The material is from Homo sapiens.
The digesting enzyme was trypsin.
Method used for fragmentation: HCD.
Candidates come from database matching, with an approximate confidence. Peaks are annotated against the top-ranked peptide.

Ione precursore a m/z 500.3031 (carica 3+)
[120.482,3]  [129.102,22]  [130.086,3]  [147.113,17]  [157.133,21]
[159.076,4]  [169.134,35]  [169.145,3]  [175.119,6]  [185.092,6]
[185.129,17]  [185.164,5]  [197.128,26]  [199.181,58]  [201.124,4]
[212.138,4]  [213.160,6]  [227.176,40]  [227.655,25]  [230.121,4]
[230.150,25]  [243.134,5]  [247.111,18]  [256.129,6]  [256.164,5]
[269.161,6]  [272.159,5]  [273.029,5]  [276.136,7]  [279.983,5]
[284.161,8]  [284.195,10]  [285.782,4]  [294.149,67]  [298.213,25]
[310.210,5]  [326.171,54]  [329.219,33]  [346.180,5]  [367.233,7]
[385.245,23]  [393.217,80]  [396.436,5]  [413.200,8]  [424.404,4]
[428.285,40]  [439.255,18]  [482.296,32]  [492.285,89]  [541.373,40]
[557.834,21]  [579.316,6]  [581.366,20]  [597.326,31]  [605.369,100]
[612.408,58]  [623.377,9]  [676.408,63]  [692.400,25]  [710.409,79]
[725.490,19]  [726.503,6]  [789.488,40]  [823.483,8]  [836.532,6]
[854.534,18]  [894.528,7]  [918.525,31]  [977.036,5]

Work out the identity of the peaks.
{"605.369": "y_5", "492.285": "y_4", "393.217": "y_3", "710.409": "b_7", "294.149": "y_2", "676.408": "y_6", "612.408": "y_6-CH4SO", "199.181": "a_2", "326.171": "int. PVE", "541.373": "y_5-CH4SO", "227.176": "b_2", "789.488": "y_7", "428.285": "y_4-CH4SO", "169.134": "int. PV-CO", "329.219": "y_3-CH4SO", "482.296": "b_5", "918.525": "y_8", "197.128": "int. PV", "298.213": "b_3", "230.150": "y_2-CH4SO", "692.400": "b_7-H2O", "385.245": "b_4", "129.102": "y_1-H2O", "557.834": "y_10 2+", "157.133": "int. LA-CO", "581.366": "b_6", "725.490": "y_7-CH4SO", "247.111": "int. VM[+15.9949]", "439.255": "int. PVEL", "854.534": "y_8-CH4SO", "185.129": "int. LA", "147.113": "y_1", "284.195": "int. ALV", "623.377": "int. PVELAL", "413.200": "int. SPVE", "284.161": "int. SPV", "276.136": "y_2-H2O", "894.528": "b_9", "367.233": "b_4-H2O", "185.092": "int. SP", "256.129": "int. ASP", "213.160": "int. LV", "185.164": "int. LV-CO", "346.180": "int. VVM[+15.9949]", "243.134": "int. EL", "272.159": "int. LAS", "159.076": "int. AS", "130.086": "y_1-NH3"}

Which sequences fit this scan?
ILASPVELALVVM[+15.9949]K [firm, 99%]

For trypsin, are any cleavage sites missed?
None were missed.

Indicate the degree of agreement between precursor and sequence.
Calculated m/z 500.3020 implies an error of +2.3 ppm.